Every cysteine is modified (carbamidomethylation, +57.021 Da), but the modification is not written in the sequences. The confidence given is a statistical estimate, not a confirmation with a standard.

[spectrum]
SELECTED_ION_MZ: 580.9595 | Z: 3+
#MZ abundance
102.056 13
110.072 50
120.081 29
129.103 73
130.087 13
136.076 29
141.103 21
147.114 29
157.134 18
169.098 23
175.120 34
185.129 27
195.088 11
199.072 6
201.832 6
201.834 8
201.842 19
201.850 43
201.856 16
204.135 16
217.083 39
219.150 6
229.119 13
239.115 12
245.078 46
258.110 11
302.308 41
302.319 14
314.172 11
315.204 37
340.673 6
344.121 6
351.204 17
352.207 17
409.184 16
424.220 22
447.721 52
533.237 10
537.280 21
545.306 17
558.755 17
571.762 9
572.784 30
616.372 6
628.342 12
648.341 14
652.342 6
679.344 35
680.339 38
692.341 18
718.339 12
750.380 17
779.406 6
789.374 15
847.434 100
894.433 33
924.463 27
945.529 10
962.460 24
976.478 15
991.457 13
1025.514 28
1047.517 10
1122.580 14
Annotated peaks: [(147.114, "y1 +K"), (315.204, "y3 +PA"), (679.344, "y6 +SYN"), (750.380, "y7 +A"), (847.434, "y8 +P"), (424.220, "y8++"), (962.460, "y9 +D"), (245.078, "b2 +DE"), (680.339, "b6"), (340.673, "b6++"), (779.406, "b7 +V"), (894.433, "b8 +D"), (447.721, "b8++"), (129.103, "y1-H2O"), (130.087, "y1-NH3"), (789.374, "b15-NH3++"), (217.083, "a2"), (652.342, "a6"), (141.103, "int. PA-CO"), (169.098, "int. PA"), (195.088, "int. GH"), (409.184, "int. GHVD"), (533.237, "int. PASYN"), (102.056, "E immonium"), (110.072, "H immonium"), (136.076, "Y immonium")]
Possible identities:
1) DEIKGHVDPASYNPAK [0.99]
PTMs: none; Theoretical neutral mass: 1739.8479 Da; Precursor mass error: +5.1 ppm; Matched intensity: 54%; Taxon: Bos taurus; Precursor neutral mass: 1739.857 Da

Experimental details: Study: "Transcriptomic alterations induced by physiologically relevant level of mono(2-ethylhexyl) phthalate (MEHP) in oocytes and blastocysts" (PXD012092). The sample was taken from Bos taurus. Sample conditions: material: in vitro matured oocytes (pool of 200). Proteins were proteolysed with trypsin. Mass spectrometer used: Q Exactive.